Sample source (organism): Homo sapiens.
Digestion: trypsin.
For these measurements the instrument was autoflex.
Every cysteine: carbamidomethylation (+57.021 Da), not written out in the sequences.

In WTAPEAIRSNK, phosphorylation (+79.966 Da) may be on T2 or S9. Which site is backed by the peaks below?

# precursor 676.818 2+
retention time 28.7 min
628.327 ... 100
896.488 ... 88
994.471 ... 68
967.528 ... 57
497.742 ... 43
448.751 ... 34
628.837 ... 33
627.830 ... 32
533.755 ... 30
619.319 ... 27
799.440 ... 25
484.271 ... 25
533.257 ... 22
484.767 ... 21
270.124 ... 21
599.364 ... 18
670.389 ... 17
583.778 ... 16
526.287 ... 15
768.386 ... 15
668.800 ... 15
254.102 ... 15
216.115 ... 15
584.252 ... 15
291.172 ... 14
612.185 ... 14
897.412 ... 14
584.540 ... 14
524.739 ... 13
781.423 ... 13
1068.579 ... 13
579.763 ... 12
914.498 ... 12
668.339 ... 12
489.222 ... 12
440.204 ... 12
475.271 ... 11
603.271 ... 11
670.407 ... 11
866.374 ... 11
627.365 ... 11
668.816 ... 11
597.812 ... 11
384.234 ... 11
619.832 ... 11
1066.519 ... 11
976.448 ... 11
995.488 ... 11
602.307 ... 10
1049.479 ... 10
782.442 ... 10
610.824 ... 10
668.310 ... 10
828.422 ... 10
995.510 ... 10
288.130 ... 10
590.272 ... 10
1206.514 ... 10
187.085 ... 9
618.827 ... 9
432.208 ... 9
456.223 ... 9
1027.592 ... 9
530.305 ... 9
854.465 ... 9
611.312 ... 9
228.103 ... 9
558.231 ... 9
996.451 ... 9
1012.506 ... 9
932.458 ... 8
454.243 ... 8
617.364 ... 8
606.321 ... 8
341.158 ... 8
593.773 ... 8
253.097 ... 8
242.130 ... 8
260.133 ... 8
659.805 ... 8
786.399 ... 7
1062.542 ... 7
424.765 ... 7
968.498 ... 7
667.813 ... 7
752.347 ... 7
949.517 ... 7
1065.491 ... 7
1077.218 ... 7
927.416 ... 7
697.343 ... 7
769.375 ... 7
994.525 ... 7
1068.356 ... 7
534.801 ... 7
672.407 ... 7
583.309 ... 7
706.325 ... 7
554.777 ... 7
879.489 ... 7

Result: site S9, WTAPEAIRS[Phospho]NK. Agreement with y8 2+ at 497.742, y9 2+ at 533.257 and y8 at 994.471 is found for S9 but not for T2.

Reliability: secure, 99%
Identified fragments: y8-H3PO4 896.488; y8 994.471; y9-H3PO4 967.528; y8 2+ 497.742; y8-H3PO4 2+ 448.751; parent-H3PO4 2+ 627.830; y7-H3PO4 799.440; y9-H3PO4 2+ 484.271; y9 2+ 533.257; b2-H2O 270.124; y5-H3PO4 599.364; y10 2+ 583.778; y6 768.386; y4 584.252; y7 897.412; y9-NH3 2+ 524.739; y10-H3PO4 1068.579; y8-NH3 2+ 489.222; y7-H2O 2+ 440.204; y6-H3PO4 670.407; parent-NH3 2+ iso1 668.816; y8-H2O 976.448; parent-NH3 2+ 668.310; b2 288.130; b10 1206.514; b4 456.223; b8-H2O 2+ 454.243; b3-H2O 341.158; parent-H2O 2+ 667.813; y9 1065.491; y5 697.343; b7 769.375; b9-H3PO4 994.525; y10-H3PO4 2+ 534.801; b10-H3PO4 2+ 554.777